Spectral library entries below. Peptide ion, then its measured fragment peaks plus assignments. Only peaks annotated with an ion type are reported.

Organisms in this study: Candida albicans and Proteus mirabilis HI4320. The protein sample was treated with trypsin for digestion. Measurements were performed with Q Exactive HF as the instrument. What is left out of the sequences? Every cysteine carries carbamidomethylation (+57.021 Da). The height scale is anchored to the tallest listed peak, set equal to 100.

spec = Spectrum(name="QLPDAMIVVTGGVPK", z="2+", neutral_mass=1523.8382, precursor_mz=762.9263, mz=[129.102, 147.113, 214.155, 224.139, 226.156, 242.150, 244.166, 457.278, 508.241, 558.327, 657.396, 756.461, 869.550, 1283.708], intensity=[29, 24, 100, 19, 23, 32, 99, 15, 25, 28, 17, 32, 14, 15], ion=["y1-H2O", "y1", "a2", "b2-H2O", "y2-H2O", "b2", "y2", "y5", "b5-NH3", "y6", "y7", "y8", "y9", "y13"])
Confidence in the match: 99%

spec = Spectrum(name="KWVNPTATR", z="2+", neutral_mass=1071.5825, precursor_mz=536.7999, mz=[158.092, 159.092, 175.119, 276.169, 298.154, 510.279, 528.278, 545.301, 659.350, 758.414, 944.493], intensity=[31, 27, 100, 13, 14, 14, 11, 46, 46, 53, 25], ion=["y1-NH3", "immonium W", "y1", "y2", "b2-NH3", "b4-H2O", "parent-NH3^2+", "y5", "y6", "y7", "y8"])
Confidence in the match: 99%

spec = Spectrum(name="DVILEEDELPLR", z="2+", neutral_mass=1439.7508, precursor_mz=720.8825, mz=[175.119, 183.149, 187.107, 199.180, 211.144, 215.102, 227.174, 243.133, 245.076, 271.176, 328.186, 356.108, 358.161, 368.228, 374.118, 385.255, 498.339, 609.372, 627.381, 742.407, 853.443, 871.450, 982.486, 1000.493, 1113.577, 1226.661], intensity=[30, 14, 100, 26, 11, 100, 11, 13, 9, 5, 39, 5, 7, 39, 5, 49, 37, 6, 43, 23, 6, 41, 10, 64, 59, 10], ion=["y1", "int. LP-CO", "a2", "int. IL-CO", "int. LP", "b2", "int. IL", "int. LE", "int. ED", "y2-NH3", "b3", "int. EED-H2O", "int. DEL", "y3-NH3", "int. EED", "y3", "y4", "y5-H2O", "y5", "y6", "y7-H2O", "y7", "y8-H2O", "y8", "y9", "y10"])
Confidence in the match: 99%